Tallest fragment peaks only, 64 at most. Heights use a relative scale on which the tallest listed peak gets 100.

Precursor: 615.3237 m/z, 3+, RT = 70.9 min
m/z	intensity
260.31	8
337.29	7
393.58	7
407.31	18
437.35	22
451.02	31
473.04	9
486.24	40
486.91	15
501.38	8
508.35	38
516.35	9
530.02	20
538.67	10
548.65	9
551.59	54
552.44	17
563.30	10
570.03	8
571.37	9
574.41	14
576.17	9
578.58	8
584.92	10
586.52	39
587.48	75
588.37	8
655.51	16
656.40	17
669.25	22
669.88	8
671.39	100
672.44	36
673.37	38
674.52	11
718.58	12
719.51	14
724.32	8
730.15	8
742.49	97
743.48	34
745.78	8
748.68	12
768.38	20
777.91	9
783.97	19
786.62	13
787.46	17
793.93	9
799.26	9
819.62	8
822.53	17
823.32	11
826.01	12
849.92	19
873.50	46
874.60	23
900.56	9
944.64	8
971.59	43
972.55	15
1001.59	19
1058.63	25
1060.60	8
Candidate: TVNQMVIGGAMAYTFLK
Est. probability: 99%
Formula: C83H134N20O23S2; Mass error: +6.5 ppm; Bond coverage: 13 of 16; Protein: Phosphoglycerate kinase (PGKS, Q66PT2); Protein positions: 221-237; Order not shown by the fragments: T1-V2, N3-M5
Peak annotations: 260.31 y2, 337.29 b6++, 407.31 y3, 437.35 y7++, 451.02 b9++, 473.04 y8++, 486.24 b10++, 501.38 y9++, 508.35 y4, 530.02 y10++, 551.59 b11++, 574.41 b5, 586.52 y11++, 587.48 b12++, 656.40 b6-NH3, 671.39 y5, 672.44 y5 isotope, 673.37 b6, 674.52 b6 isotope, 719.51 b14++, 742.49 y6, 743.48 y6 isotope, 783.97 b15-H2O++, 822.53 y15++, 849.92 b16++, 873.50 y7, 874.60 y7 isotope, 900.56 b9, 944.64 y8, 971.59 b10, 972.55 b10 isotope, 1001.59 y9, 1058.63 y10

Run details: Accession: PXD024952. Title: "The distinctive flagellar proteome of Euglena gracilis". The sample is from Euglena gracilis. Sample details: strain: Z1; medium: Hutner's medium; material: flagellar fraction. Proteolysis was carried out with trypsin. The mass spectrometer used was LTQ Orbitrap Velos, with CID as the fragmentation method. MS2 resolution: low (0.5 m/z tolerance).